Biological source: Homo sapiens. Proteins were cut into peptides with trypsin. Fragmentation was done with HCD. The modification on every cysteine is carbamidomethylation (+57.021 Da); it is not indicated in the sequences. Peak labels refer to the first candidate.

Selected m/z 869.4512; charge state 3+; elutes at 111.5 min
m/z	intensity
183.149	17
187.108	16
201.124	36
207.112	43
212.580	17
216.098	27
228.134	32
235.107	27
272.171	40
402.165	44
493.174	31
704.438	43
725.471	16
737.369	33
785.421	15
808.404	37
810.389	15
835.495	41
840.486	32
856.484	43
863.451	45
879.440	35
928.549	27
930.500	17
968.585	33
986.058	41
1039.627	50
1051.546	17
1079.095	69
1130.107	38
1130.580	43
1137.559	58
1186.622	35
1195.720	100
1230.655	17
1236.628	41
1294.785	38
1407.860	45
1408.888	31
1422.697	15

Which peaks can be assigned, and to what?
272.171 -> y2, 725.471 -> y6, 840.486 -> y7, 968.585 -> y8, 1039.627 -> y9, 1195.720 -> y11, 1294.785 -> y12, 1407.860 -> y13, 704.438 -> y13²⁺, 835.495 -> y15²⁺, 928.549 -> y16²⁺, 986.058 -> y17²⁺, 1079.095 -> y19²⁺, 1186.622 -> y21²⁺, 235.107 -> b2, 207.112 -> a2, 863.451 -> precursor-H2O³⁺, 216.098 -> int. NT, 228.134 -> int. LN, 402.165 -> int. NTGE

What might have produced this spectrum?
  FSNTGEDWYVLVGVAKDLILNPR - 0.90

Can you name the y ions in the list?
y2, y6, y7, y8, y9, y11, y12, y13, y15, y16, y17, y19 and y21.

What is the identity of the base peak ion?
Identity of m/z 1195.720: y11 - the last 11 residues (GVAKDLILNPR), charge 1+.